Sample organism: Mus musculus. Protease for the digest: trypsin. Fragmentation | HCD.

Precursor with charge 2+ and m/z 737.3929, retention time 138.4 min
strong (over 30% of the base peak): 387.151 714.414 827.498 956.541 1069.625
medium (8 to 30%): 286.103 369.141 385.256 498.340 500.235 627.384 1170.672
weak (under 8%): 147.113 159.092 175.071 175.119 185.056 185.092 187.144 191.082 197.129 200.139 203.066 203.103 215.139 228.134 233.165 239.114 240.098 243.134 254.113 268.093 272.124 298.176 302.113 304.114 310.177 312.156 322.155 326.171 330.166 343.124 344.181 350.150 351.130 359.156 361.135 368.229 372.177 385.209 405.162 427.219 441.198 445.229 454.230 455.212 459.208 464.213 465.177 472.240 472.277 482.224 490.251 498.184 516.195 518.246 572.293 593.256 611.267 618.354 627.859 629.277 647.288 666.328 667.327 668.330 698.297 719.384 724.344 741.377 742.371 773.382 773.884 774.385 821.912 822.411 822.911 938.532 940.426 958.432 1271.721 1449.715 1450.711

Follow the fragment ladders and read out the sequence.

Neutral precursor mass: 1472.771 Da, from m/z 737.3929 at charge 2+.

y fragments, read from the C-terminus, starting with one water and one proton (19.018):
y1 175.119: +156.101 = R
y3 385.256: +210.137 = possibly L/I + P
y4 498.340: +113.084 = L/I
y5 627.384: +129.044 = E
y6 714.414: +87.030 = S
y7 827.498: +113.084 = L/I
y8 956.541: +129.043 = E
y9 1069.625: +113.084 = L/I
y10 1170.672: +101.047 = T
y11 1271.721: +101.049 = T
Taking the last y ion from MH+ leaves 202.06 = possibly D + S

b series, N-terminal residue first, counted from a proton (1.007):
b2 203.066: +202.059 = possibly A + M, or D + S
b3 304.114: +101.048 = T
b4 405.162: +101.048 = T
b5 518.246: +113.084 = L/I
b6 647.288: +129.042 = E

Reading, N- to C-terminus: (202.059 Da)TTLELSEL(210.137 Da)R (unresolved stretches are given as masses). L stands for leucine or isoleucine, which have the same mass.

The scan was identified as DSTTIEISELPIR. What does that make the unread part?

202.059 = DS (calculated 202.059)
210.137 = PI (calculated 210.137)
Total: 1472.772 Da calculated, 1472.771 Da from the precursor.

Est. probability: 99%
Assigned peaks: y1 (175.119) | y3 (385.256) | y4 (498.340) | y5 (627.384) | y6 (714.414) | y7 (827.498) | y8 (956.541) | y9 (1069.625) | y10 (1170.672) | y11 (1271.721) | b2 (203.066) | b3 (304.114) | b4 (405.162) | b5 (518.246) | b6 (647.288) | y3-NH3 (368.229) | y8-H2O (938.532) | b2-H2O (185.056) | b3-H2O (286.103) | b4-H2O (387.151) | b5-H2O (500.235) | b6-H2O (629.277) | b9-H2O (958.432) | a2 (175.071) | a5 (490.251) | internal-TT-H2O (185.092) | internal-TI-CO (187.144) | internal-TI-H2O (197.129) | internal-TT (203.103) | internal-TI (215.139) | internal-IE (243.134) | internal-EIS-H2O (312.156) | internal-TIE-H2O (326.171) | internal-EIS (330.166) | internal-TIE (344.181) | internal-SELP (427.219) | internal-TTIE (445.229) | internal-EISE (459.208)